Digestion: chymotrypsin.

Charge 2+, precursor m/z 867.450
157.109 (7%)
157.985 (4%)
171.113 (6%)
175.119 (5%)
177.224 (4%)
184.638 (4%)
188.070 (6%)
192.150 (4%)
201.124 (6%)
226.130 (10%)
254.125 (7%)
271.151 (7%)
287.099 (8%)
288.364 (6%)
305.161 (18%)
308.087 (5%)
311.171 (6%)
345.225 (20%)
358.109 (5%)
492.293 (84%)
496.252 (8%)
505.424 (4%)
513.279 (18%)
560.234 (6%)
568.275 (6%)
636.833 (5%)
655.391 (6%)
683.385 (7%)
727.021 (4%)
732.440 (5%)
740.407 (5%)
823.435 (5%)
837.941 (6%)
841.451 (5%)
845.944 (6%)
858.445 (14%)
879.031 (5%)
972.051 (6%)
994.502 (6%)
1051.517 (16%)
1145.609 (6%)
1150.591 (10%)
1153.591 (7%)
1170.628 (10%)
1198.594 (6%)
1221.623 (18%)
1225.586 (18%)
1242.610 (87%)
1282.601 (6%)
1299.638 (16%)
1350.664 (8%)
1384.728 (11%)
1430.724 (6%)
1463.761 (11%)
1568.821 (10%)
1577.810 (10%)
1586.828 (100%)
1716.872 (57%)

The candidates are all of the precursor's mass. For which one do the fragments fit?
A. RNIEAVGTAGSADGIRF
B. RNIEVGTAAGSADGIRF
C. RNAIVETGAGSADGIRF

A fits best. Ion types: b and y; matched: 16 for A, 11 for B and 10 for C.

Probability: 0.99
Peak assignments: internal AV at 171.113, b2-NH3 at 254.125, b2 at 271.151, y2-NH3 at 305.161, y4 at 492.293, b4-NH3 at 496.252, b4 at 513.279, a6 at 655.391, b6 at 683.385, b7 at 740.407, b8-H2O at 823.435, b8 at 841.451, precursor-H2O 2+ at 858.445, y10 at 994.502, y11 at 1051.517, y12 at 1150.591, y13 at 1221.623, b13-NH3 at 1225.586, b13 at 1242.610, b14-NH3 at 1282.601, b14 at 1299.638, y14 at 1350.664, y15 at 1463.761, b16 at 1568.821, y16 at 1577.810